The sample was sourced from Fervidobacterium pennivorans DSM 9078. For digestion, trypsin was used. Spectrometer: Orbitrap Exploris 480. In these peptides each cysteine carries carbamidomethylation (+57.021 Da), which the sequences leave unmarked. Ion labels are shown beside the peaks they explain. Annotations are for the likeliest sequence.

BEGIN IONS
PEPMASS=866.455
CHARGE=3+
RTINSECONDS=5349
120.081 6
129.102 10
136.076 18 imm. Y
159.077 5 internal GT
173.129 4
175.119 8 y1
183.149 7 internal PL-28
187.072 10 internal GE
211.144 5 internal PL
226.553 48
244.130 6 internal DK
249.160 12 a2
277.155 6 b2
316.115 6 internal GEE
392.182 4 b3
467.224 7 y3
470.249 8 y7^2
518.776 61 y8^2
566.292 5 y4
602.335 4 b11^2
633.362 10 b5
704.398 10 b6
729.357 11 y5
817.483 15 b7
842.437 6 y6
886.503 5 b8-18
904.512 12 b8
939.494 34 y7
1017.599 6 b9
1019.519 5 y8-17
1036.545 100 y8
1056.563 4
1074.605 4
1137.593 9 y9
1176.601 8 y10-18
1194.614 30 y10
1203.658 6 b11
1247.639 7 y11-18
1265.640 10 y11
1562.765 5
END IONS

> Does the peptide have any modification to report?
No, there is none to report.

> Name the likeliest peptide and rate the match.
YLDKIALSIGEEAGTPPLYVYER (confidence 0.99)

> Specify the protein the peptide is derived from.
histidine kinase (Ferpe_0081, H9U9Q0), residues 32 to 54.

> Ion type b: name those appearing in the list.
b2, b3, b5, b6, b7, b8, b9 and b11.

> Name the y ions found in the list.
y1, y3, y4, y5, y6, y7, y8, y9, y10 and y11.

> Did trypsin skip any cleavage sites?
1 left uncut: after K4.